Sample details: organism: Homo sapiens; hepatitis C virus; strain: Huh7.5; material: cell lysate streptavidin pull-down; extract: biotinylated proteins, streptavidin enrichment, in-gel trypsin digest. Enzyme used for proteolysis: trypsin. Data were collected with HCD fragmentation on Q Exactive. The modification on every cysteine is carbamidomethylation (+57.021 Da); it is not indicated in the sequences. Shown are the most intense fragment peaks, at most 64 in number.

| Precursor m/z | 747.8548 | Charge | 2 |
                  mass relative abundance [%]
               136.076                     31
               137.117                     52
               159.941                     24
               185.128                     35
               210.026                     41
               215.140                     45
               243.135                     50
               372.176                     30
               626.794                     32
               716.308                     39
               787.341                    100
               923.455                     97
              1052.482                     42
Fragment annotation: y1 at 185.128; y6 at 716.308; y7 at 787.341; y8 at 923.455; y9 at 1052.482; y11(2+) at 626.794; b2 at 243.135; b3 at 372.176; a2 at 215.140
Best match: LEEAEK(+8)AADESER(+10) (prob. 99%)
Modifications: a heavy SILAC label on K6 and a heavy SILAC label on R13 | Elemental formula: C47[13C]12H97N11[15N]6O27 | Precursor error: -0.9 ppm | Share of listed intensity explained: 76%